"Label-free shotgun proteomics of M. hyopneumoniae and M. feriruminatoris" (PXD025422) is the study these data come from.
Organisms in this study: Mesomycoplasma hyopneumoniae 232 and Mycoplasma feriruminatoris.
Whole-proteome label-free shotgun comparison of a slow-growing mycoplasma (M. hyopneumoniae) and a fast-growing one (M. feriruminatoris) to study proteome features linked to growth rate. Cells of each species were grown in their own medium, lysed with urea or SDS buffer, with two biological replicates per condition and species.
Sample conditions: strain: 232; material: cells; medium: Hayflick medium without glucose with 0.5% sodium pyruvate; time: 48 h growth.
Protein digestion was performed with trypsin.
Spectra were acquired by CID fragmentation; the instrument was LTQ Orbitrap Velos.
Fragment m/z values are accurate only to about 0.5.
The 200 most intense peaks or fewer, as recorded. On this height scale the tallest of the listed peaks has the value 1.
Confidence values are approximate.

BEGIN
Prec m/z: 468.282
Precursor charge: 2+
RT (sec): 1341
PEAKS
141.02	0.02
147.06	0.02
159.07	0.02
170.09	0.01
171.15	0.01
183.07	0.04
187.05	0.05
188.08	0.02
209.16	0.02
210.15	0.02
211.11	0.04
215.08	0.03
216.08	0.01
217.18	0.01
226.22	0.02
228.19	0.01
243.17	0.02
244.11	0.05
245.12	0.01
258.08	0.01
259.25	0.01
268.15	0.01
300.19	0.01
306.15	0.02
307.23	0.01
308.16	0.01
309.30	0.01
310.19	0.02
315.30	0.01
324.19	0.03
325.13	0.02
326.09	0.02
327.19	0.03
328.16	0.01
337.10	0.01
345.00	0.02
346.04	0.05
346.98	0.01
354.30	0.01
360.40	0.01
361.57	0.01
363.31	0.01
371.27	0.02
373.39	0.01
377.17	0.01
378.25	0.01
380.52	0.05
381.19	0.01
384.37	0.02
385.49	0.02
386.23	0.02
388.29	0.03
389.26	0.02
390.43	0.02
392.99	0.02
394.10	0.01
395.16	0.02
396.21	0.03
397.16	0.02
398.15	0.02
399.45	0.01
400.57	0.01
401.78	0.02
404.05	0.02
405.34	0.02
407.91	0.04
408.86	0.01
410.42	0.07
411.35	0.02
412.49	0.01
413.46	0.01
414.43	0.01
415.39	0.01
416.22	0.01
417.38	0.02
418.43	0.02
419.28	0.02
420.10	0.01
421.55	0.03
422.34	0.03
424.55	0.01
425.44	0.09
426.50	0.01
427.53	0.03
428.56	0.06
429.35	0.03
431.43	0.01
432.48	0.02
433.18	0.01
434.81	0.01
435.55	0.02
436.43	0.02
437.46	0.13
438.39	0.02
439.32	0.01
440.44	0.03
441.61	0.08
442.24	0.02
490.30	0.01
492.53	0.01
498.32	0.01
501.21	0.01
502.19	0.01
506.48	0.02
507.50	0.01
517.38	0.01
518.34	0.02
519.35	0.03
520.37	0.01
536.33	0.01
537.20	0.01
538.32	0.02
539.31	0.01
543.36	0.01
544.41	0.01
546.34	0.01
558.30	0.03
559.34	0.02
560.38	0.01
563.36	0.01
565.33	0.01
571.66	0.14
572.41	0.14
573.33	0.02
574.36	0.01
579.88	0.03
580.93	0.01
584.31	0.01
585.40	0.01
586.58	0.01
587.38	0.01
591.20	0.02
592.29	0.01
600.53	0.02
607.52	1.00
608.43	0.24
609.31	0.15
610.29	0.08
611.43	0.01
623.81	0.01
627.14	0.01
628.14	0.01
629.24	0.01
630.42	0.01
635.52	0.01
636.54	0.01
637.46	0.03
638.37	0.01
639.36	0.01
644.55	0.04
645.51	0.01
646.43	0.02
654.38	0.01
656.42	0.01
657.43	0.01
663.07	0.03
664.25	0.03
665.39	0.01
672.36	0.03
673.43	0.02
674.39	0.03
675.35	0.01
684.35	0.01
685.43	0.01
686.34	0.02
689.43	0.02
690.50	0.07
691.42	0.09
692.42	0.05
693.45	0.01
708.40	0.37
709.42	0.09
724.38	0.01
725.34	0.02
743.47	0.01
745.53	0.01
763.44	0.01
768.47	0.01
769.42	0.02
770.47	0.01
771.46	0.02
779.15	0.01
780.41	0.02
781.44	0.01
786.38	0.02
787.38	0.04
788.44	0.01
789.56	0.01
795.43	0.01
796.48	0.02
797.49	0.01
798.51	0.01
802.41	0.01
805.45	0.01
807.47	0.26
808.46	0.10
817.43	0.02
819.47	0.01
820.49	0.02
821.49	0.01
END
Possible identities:
- KVVYTTPK, confident, 98%
Molecular formula: C44H74N10O12 | Theoretical neutral mass: 934.5488 Da | Explained intensity: 22% | Cleavages seen: 4 of 7 | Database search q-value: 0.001 | Organism: Mesomycoplasma hyopneumoniae | Measured neutral mass: 934.549 Da
Fragment matches: b2-NH3 at 211.11, y2 at 244.11, y5 at 609.31, y5 iso1 at 610.29, b6-H2O at 674.39, b6-H2O iso1 at 675.35, y6-NH3 at 691.42, b6 at 692.42, b6 iso1 at 693.45, y6 at 708.40, y6 iso1 at 709.42, b7-H2O at 771.46, y7 at 807.47, y7 iso1 at 808.46